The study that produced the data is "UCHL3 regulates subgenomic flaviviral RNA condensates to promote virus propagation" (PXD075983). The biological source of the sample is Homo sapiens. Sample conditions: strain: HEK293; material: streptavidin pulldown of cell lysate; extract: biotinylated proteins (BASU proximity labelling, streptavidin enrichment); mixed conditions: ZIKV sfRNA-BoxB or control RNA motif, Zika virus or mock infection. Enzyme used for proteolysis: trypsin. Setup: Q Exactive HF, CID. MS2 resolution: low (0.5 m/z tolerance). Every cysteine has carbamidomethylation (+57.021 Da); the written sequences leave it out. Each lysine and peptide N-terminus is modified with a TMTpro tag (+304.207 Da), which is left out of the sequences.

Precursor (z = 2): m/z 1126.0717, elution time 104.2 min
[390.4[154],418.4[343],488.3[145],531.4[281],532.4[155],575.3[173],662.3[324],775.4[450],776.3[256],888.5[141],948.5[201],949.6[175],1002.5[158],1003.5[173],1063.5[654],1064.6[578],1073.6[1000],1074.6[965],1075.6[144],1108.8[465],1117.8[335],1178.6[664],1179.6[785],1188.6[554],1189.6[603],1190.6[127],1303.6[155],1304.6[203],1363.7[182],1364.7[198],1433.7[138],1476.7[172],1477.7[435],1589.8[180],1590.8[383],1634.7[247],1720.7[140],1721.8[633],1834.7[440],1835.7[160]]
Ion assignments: 390.4 a1, 418.4 b1, 488.3 y4, 531.4 b2, 575.3 y5, 662.3 y6, 775.4 y7, 776.3 y7+i, 888.5 y8, 948.5 b6, 1002.5 y9, 1063.5 b7, 1073.6 y10, 1178.6 b8, 1188.6 y11, 1303.6 y12, 1363.7 b10, 1476.7 b11, 1589.8 b12, 1720.7 y16
Possible peptides:
1. LLSSNEDDANILSSPTDR, probability 0.99
Share of listed intensity explained: 46%
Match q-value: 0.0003
Protein match: Mediator of RNA polymerase II transcription subunit 24 (MED24, O75448)
Residues: 860-877
Measured neutral mass: 2250.129 Da